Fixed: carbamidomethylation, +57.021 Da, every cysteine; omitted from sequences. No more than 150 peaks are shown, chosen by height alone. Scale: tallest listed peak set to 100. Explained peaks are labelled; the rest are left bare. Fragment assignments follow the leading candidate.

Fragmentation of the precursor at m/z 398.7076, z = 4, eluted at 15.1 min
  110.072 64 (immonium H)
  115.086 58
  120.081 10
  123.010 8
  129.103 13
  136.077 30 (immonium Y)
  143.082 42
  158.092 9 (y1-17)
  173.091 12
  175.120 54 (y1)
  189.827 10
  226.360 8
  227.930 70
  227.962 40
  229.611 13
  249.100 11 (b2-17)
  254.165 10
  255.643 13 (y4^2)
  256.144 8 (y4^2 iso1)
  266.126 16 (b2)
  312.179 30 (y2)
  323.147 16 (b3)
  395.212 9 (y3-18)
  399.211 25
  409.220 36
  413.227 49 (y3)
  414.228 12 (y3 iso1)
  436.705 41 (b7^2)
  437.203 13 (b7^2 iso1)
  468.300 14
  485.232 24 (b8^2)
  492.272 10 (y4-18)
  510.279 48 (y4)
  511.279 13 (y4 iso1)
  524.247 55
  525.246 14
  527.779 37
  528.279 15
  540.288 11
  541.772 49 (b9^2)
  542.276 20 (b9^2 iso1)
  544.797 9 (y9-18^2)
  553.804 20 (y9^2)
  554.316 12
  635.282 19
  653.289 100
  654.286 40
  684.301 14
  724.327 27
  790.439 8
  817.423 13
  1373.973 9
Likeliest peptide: HQGYTERPIPTHR (confidence 0.99)
Formula: C69H106N24O20
Precursor mass error: -0.1 ppm
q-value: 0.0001
Neutral mass: 1590.801 Da
Stretches of unproven order: H1-Q2, T5-R7

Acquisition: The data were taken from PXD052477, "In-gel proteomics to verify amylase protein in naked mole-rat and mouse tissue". The study's record names Mus musculus and Heterocephalus glaber. Conditions of this sample: extract: in-gel tryptic digest. The protein sample was treated with trypsin for digestion. Fragmentation: HCD; instrument: Orbitrap Exploris 480.